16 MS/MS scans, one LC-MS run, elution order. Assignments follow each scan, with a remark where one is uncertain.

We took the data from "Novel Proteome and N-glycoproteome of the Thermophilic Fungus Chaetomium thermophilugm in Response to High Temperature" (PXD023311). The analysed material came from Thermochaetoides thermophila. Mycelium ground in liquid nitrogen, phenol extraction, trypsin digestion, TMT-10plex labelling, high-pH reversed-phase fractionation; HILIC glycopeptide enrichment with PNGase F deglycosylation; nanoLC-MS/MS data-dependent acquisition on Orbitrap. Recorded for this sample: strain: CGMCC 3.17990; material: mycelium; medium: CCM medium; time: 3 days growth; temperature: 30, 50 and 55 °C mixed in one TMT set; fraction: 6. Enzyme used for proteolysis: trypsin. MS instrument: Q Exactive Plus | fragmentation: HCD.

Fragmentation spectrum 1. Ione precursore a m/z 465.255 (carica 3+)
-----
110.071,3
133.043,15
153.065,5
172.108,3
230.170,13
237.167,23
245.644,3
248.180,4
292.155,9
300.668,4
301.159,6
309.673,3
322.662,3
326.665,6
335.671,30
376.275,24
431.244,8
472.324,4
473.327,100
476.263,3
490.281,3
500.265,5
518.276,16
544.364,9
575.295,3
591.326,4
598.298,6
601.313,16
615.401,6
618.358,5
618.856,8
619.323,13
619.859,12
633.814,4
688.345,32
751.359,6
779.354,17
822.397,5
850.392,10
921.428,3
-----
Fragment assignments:
| m/z | ion |
|---|---|
| 133.04 | Imm-C(cam) |
| 230.17 | cleaved tag |
| 237.17 | y2 2+ |
| 376.28 | y1 |
| 431.24 | b3 |
| 473.33 | y2 |
| 490.28 | a4 |
| 500.27 | b4-H2O |
| 518.28 | b4 |
| 544.36 | y3 |
| 591.33 | a5 |
| 601.31 | b5-H2O |
| 615.40 | y4 |
| 619.32 | b5 |
| 751.36 | a6 |
| 779.35 | b6 |
| 822.40 | a7 |
| 850.39 | b7 |
| 921.43 | b8 |
Putative peptide: [TMT6plex]-SGGSTC[Carbamidomethyl]AAPK[TMT6plex] (very high, 99%)
Molecular formula: C52[13C]8H102N14[15N]2O19S
Organism: Chaetomium thermophilum

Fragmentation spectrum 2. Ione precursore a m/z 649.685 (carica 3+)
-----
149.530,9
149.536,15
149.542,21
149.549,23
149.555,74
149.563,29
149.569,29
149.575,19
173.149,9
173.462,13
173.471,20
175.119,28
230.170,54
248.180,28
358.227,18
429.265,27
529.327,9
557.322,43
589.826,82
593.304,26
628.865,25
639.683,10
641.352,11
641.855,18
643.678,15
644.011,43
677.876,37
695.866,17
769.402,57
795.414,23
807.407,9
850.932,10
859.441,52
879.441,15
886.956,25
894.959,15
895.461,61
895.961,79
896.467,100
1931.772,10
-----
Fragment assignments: no ion series assigned
Putative peptide: not identified

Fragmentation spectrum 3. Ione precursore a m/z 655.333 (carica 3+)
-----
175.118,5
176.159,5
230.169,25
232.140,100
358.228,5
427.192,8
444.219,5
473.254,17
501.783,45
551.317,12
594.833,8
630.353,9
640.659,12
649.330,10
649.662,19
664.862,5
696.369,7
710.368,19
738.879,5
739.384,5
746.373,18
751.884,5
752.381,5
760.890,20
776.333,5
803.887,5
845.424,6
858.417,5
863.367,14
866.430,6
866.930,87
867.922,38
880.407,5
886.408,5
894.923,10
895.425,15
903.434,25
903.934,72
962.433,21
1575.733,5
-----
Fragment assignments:
| m/z | ion |
|---|---|
| 175.12 | y1 |
| 230.17 | cleaved tag |
| 232.14 | y2 |
| 358.23 | b1 |
| 427.19 | y4-NH3 |
| 444.22 | y4 |
| 473.25 | b2 |
| 501.78 | b4 2+ |
| 551.32 | b5 2+ |
| 594.83 | b6 2+ |
| 630.35 | b7 2+ |
| 649.33 | p-H2O 3+ |
| 649.66 | p-NH3 3+ |
| 710.37 | b8 2+ |
| 746.37 | y11 2+ |
| 751.88 | b9-H2O 2+ |
| 752.38 | b9-NH3 2+ |
| 760.89 | b9 2+ |
| 776.33 | y7 |
| 803.89 | y12 2+ |
| 858.42 | b11-NH3 2+ |
| 863.37 | y8 |
| 866.93 | b11 2+ |
| 962.43 | y9 |
Putative peptide: [TMT6plex]-QDK[TMT6plex]D[Carbamidomethyl]VSAC[Carbamidomethyl]TPDGR (moderate, 75%)

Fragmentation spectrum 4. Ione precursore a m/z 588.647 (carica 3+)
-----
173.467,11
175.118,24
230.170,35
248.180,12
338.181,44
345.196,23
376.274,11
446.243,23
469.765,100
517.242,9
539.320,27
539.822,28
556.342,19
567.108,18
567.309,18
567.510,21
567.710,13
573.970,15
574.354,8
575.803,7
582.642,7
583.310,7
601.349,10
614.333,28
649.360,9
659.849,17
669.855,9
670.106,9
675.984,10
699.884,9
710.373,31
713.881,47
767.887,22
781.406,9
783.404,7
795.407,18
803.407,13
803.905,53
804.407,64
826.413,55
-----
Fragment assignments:
| m/z | ion |
|---|---|
| 175.12 | y1 |
| 230.17 | cleaved tag |
| 338.18 | y2 |
| 345.20 | b1 |
| 446.24 | b2 |
| 469.77 | y5 2+ |
| 575.80 | y7 2+ |
| 582.64 | p-H2O 3+ |
| 601.35 | internal GK[TMT6plex]E[Carbamidomethyl] |
| 614.33 | b4 |
| 659.85 | y9 2+ |
| 710.37 | y10 2+ |
| 713.88 | b9 2+ |
| 795.41 | b10 2+ |
| 826.41 | b6 |
Putative peptide: [TMT6plex]-DTPAPDGK[TMT6plex]E[Carbamidomethyl]YR (low, 60%)

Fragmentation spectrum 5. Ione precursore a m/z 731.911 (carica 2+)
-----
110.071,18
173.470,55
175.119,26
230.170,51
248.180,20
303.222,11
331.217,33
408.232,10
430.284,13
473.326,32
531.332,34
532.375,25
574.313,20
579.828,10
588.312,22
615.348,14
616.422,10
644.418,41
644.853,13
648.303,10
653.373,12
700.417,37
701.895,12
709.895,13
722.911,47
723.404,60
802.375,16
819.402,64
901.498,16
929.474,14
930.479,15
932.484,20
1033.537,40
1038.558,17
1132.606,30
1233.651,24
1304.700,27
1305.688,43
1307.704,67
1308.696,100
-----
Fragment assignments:
| m/z | ion |
|---|---|
| 110.07 | Imm-H |
| 175.12 | y1 |
| 230.17 | cleaved tag |
| 303.22 | a1 |
| 331.22 | b1 |
| 408.23 | y3-NH3 |
| 430.28 | b2 |
| 531.33 | b3 |
| 588.31 | b8 2+ |
| 616.42 | a4 |
| 644.42 | b4 |
| 644.85 | b9 2+ |
| 722.91 | p-H2O 2+ |
| 802.38 | y6-NH3 |
| 819.40 | y6 |
| 901.50 | b6 |
| 932.48 | y7 |
| 1033.54 | y8 |
| 1038.56 | b7 |
| 1132.61 | y9 |
Putative peptide: [TMT6plex]-TVTIPC[Carbamidomethyl]HHIR (very high, 99%)
Molecular formula: C61[13C]4H108N19[15N]O16S
Organism: Chaetomium thermophilum

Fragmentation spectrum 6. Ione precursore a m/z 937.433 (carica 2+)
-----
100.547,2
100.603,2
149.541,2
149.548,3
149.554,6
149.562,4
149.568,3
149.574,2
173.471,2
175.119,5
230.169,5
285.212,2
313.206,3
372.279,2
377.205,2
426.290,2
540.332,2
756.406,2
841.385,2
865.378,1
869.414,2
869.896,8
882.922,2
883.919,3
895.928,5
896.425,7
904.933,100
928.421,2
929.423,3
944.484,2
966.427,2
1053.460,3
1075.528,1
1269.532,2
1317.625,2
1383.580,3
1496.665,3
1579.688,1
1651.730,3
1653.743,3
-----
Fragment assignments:
| m/z | ion |
|---|---|
| 175.12 | y1 |
| 230.17 | cleaved tag |
| 377.21 | b1 |
| 426.29 | b2-CH4SO |
| 540.33 | b3-CH4SO |
| 756.41 | b5-CH4SO |
| 865.38 | y7 |
| 904.93 | p-CH4SO 2+ |
| 928.42 | p-NH3 2+ |
| 944.48 | b7-CH4SO |
| 966.43 | y8 |
| 1053.46 | y9 |
| 1075.53 | b8-CH4SO |
| 1269.53 | y11 |
| 1317.63 | b10-CH4SO |
| 1383.58 | y12 |
| 1496.67 | y13 |
Putative peptide: [TMT6plex]-M[Oxidation]LNSESTMQNSTER via the M+1 peak (high, 90%)
Molecular formula: C70[13C]4H126N21[15N]O30S2
Organism: Chaetomium thermophilum

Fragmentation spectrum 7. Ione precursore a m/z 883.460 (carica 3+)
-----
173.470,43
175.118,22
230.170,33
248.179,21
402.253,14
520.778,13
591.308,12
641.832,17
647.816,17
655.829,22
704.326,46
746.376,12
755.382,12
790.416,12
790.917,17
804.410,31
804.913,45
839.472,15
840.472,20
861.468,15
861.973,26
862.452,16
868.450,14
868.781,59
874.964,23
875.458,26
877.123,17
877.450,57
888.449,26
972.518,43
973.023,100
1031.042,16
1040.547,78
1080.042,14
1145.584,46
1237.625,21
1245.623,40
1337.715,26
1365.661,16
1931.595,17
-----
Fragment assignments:
| m/z | ion |
|---|---|
| 175.12 | y1 |
| 230.17 | cleaved tag |
| 520.78 | y11 2+ |
| 591.31 | b8 2+ |
| 655.83 | b9 2+ |
| 704.33 | b4 |
| 804.41 | b12 2+ |
| 804.91 | b12 2+ M+1 |
| 877.12 | p-H2O 3+ |
| 877.45 | p-NH3 3+ |
| 888.45 | b6 |
| 972.52 | y19 2+ |
| 973.02 | y19 2+ M+1 |
| 1040.55 | y11 |
| 1337.72 | y14 |
Putative peptide: [TMT6plex]-ETEDAIHREPTVPGPAGTSIGQR via the M+1 peak (high, 90%)
Molecular formula: C109[13C]4H184N33[15N]O39
Organism: Chaetomium thermophilum

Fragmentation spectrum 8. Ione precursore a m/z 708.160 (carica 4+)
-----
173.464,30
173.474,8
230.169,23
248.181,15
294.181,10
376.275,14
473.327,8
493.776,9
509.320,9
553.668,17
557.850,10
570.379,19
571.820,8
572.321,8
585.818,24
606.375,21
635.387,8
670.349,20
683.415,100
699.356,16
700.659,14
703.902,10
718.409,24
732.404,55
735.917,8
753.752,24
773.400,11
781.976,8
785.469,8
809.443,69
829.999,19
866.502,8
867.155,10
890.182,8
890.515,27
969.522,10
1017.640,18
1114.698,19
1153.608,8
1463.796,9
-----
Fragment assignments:
| m/z | ion |
|---|---|
| 230.17 | cleaved tag |
| 294.18 | internal PVP |
| 376.28 | y1 |
| 473.33 | y2 |
| 493.78 | b7 2+ |
| 509.32 | y7 2+ |
| 553.67 | y14 3+ |
| 557.85 | y8 2+ |
| 570.38 | y3 |
| 585.82 | b9 2+ |
| 606.38 | y9 2+ |
| 683.42 | y11 2+ |
| 732.40 | b12 2+ |
| 753.75 | b20 3+ |
| 773.40 | b5-NH3 |
| 809.44 | b14 2+ |
| 830.00 | y14 2+ |
| 969.52 | b7-NH3 |
| 1017.64 | y7 |
| 1114.70 | y8 |
| 1153.61 | b9-NH3 |
| 1463.80 | b12 |
Putative peptide: [TMT6plex]-SESTRPVPSPPVPGPPPPPRPPK[TMT6plex] via the M+1 peak (high, 90%)
Molecular formula: C124[13C]8H212N32[15N]2O34
Organism: Chaetomium thermophilum

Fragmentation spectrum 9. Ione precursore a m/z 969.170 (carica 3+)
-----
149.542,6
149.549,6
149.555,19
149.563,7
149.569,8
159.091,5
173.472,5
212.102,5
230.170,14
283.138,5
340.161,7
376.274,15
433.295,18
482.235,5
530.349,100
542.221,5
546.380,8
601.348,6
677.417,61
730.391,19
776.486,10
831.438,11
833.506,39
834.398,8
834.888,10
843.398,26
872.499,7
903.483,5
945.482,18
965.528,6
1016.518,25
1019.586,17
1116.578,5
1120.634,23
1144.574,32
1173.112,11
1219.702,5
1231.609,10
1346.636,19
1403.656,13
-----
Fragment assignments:
| m/z | ion |
|---|---|
| 159.09 | Imm-W |
| 212.10 | internal PN |
| 230.17 | cleaved tag |
| 283.14 | internal PNA |
| 340.16 | internal GPNA |
| 376.27 | y1 |
| 433.30 | y2 |
| 530.35 | y3 |
| 601.35 | b4 |
| 677.42 | y4 |
| 730.39 | b5 |
| 776.49 | y5 |
| 831.44 | b6 |
| 833.51 | y6 |
| 945.48 | b7 |
| 1016.52 | b8 |
| 1019.59 | y7 |
| 1116.58 | a9 |
| 1120.63 | y8 |
| 1144.57 | b9 |
| 1219.70 | y9 |
| 1231.61 | b10 |
| 1346.64 | b11 |
| 1403.66 | b12 |
Putative peptide: [TMT6plex]-SGNLETNAQSDGPNAVTWGVFPGK[TMT6plex] via the M+1 peak (very high, 99%)
Molecular formula: C122[13C]8H200N32[15N]2O41
Organism: Chaetomium thermophilum

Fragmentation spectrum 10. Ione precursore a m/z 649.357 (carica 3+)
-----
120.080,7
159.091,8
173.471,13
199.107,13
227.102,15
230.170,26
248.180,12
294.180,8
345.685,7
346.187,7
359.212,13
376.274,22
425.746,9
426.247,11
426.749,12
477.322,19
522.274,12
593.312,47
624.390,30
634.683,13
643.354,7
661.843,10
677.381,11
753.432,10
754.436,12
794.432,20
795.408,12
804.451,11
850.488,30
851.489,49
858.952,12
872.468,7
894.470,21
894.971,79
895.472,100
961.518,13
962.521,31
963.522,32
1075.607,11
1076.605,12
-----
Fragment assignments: no ion series assigned
Putative peptide: unassigned

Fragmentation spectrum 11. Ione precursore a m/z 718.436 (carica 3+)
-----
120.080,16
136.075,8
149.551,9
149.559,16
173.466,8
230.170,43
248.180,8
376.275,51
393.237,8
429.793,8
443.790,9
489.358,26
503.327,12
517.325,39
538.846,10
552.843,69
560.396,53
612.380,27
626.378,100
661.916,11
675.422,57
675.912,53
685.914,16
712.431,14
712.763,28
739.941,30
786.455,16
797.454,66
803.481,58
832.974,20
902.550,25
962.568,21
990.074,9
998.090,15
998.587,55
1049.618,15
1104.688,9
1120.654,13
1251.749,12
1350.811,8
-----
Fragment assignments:
| m/z | ion |
|---|---|
| 120.08 | Imm-F |
| 230.17 | cleaved tag |
| 376.28 | y1 |
| 393.24 | y5-H2O 2+ |
| 443.79 | b3 2+ |
| 489.36 | y2 |
| 517.33 | b4 2+ |
| 552.84 | b5 2+ |
| 560.40 | y3 |
| 626.38 | b6 2+ |
| 675.42 | y4 |
| 675.91 | b7 2+ |
| 712.43 | p-H2O 3+ |
| 712.76 | p-NH3 3+ |
| 739.94 | b8 2+ |
| 786.46 | y5-NH3 |
| 797.45 | b9 2+ |
| 803.48 | y5 |
| 832.97 | b10 2+ |
| 902.55 | y6 |
| 1049.62 | y7 |
| 1104.69 | b5 |
| 1120.65 | y8 |
| 1251.75 | b6 |
| 1350.81 | b7 |
Putative peptide: [TMT6plex]-E[Carbamidomethyl]K[TMT6plex]LFAFVQDALK[TMT6plex] (moderate, 75%)

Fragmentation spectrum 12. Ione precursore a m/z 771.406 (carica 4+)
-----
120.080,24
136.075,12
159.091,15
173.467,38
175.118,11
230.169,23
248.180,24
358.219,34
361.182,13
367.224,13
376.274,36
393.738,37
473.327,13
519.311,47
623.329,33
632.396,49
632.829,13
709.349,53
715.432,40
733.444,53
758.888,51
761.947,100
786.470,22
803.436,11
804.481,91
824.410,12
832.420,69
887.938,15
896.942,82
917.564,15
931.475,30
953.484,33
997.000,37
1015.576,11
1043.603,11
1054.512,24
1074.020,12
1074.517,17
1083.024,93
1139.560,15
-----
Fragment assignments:
| m/z | ion |
|---|---|
| 120.08 | Imm-F |
| 175.12 | y1 |
| 230.17 | cleaved tag |
| 361.18 | y3 |
| 519.31 | b3 |
| 623.33 | y8 2+ |
| 632.40 | b4 |
| 709.35 | y10 2+ |
| 715.43 | b5-H2O |
| 733.44 | b5 |
| 758.89 | y11 2+ |
| 786.47 | b6-H2O |
| 804.48 | b6 |
| 832.42 | y12 2+ |
| 887.94 | y13-H2O 2+ |
| 896.94 | y13 2+ |
| 917.56 | b7 |
| 953.48 | y14 2+ |
| 997.00 | y15 2+ |
| 1054.51 | y16 2+ |
| 1074.02 | y17-H2O 2+ |
| 1074.52 | y17-NH3 2+ |
| 1083.02 | y17 2+ |
| 1139.56 | y18 2+ |
Putative peptide: [TMT6plex]-FAAITALGDSLEFVGN[Deamidated]NFK[TMT6plex]HEGER via the M+1 peak (high, 85%); or [TMT6plex]-FAAITALGDSLEFVGNN[Deamidated]FK[TMT6plex]HEGER via the M+1 peak (very low, 5%)
Molecular formula: C133[13C]8H215N33[15N]2O42
Organism: Chaetomium thermophilum

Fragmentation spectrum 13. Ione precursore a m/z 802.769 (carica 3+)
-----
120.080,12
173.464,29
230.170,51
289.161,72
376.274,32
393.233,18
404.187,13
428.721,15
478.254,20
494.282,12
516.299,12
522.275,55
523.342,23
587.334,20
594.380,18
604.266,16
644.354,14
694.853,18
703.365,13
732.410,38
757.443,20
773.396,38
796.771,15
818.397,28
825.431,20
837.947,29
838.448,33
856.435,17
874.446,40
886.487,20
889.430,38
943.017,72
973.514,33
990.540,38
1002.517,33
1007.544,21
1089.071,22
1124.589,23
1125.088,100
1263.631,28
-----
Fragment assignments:
| m/z | ion |
|---|---|
| 120.08 | Imm-F |
| 230.17 | cleaved tag |
| 376.27 | y1 |
| 393.23 | b1 |
| 494.28 | a2 |
| 522.28 | b2 |
| 523.34 | y2 |
| 594.38 | y3 |
| 732.41 | b4 |
| 757.44 | y4 |
| 796.77 | p-H2O 3+ |
| 837.95 | y13 2+ |
| 838.45 | y13 2+ M+1 |
| 886.49 | b6 |
| 943.02 | y15 2+ |
| 1007.54 | y16 2+ |
Putative peptide: [TMT6plex]-YEPLPGLTVGLEEYAFK[TMT6plex] plus a sodium ion in place of a proton (+21.982 Da), site not determined (high, 90%)
Organism: Chaetomium thermophilum

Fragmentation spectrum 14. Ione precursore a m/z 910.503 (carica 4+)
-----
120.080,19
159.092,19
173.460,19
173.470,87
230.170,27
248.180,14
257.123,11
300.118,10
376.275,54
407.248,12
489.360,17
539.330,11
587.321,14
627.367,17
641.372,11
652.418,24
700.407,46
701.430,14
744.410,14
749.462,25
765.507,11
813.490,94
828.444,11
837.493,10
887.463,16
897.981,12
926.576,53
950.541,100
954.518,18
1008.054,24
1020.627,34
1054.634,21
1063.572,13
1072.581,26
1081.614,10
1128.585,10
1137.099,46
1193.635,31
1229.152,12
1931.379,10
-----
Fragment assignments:
| m/z | ion |
|---|---|
| 230.17 | cleaved tag |
| 257.12 | internal QQ |
| 376.28 | y1 |
| 587.32 | b3 |
| 700.41 | b4 |
| 744.41 | internal EK[TMT6plex]QE |
| 813.49 | b5 |
| 837.49 | y10 2+ |
| 926.58 | b6 |
| 950.54 | y12 2+ |
| 1008.05 | y13 2+ |
| 1054.63 | b7 |
| 1063.57 | y14-H2O 2+ |
| 1072.58 | y14 2+ |
| 1128.59 | y15-NH3 2+ |
| 1137.10 | y15 2+ |
| 1193.64 | y16 2+ |
| 1229.15 | y17 2+ |
Putative peptide: [TMT6plex]-DIELLIQQAIEEDPELEK[TMT6plex]QED[Carbamidomethyl]GLVK[TMT6plex] (very low, 30%); or [TMT6plex]-DIELLIQQAIEEDPELEK[TMT6plex]QE[Carbamidomethyl]DGLVK[TMT6plex] (very low, 20%); or [TMT6plex]-DIELLIQQAIEEDPELE[Carbamidomethyl]K[TMT6plex]QEDGLVK[TMT6plex] (very low, 20%)
The site of the modification is ambiguous.

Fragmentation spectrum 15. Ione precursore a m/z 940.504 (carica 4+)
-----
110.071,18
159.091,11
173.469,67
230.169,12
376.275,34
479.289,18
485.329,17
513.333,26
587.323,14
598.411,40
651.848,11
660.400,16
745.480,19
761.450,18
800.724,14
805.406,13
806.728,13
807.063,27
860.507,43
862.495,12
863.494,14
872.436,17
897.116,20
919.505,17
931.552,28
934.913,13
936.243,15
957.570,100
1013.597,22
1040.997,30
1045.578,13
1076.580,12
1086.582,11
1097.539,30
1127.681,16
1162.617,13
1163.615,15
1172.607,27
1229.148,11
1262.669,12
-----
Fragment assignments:
| m/z | ion |
|---|---|
| 110.07 | Imm-H |
| 230.17 | cleaved tag |
| 376.28 | y1 |
| 479.29 | y6 2+ |
| 485.33 | b3 |
| 513.33 | y2 |
| 598.41 | b4 |
| 660.40 | y3 |
| 745.48 | b5 |
| 761.45 | y4 |
| 860.51 | b6 |
| 931.55 | b7 |
| 936.24 | p-NH3 4+ |
| 957.57 | y6 |
| 1045.58 | b8 |
| 1127.68 | y8 |
| 1172.61 | y20 2+ |
| 1229.15 | y21 2+ |
Putative peptide: [TMT6plex]-AIAIFDANQELGDAAAEELHSLTGLPVTFHK[TMT6plex] with a sodium ion in place of a proton (+21.982 Da); the site is not settled (low, 40%)

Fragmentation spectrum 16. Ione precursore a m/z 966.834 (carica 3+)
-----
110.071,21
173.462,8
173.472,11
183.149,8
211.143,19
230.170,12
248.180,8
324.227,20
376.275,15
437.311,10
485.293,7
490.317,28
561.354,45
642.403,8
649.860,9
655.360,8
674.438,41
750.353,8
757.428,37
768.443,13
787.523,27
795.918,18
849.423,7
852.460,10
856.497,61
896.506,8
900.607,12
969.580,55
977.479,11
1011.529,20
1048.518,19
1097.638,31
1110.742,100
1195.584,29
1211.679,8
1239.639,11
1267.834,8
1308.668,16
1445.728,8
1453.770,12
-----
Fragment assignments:
| m/z | ion |
|---|---|
| 110.07 | Imm-H |
| 230.17 | cleaved tag |
| 655.36 | b4 |
| 750.35 | y6 |
| 768.44 | b5 |
| 795.92 | b12 2+ |
| 849.42 | y7 |
| 852.46 | b13 2+ |
| 896.51 | b6 |
| 977.48 | y8 |
| 1011.53 | b7 |
| 1048.52 | y9 |
| 1195.58 | y10 |
| 1239.64 | b9 |
| 1308.67 | y11 |
| 1445.73 | y12 |
| 1453.77 | b11 |
Putative peptide: [TMT6plex]-Q[Ammonia-loss]SNILQDIDTLHLFAQVVTNTC[Carbamidomethyl]R (low, 40%); or [TMT6plex]-QSN[Ammonia-loss]ILQDIDTLHLFAQVVTNTC[Carbamidomethyl]R (very low, 35%)
The site of the modification is ambiguous.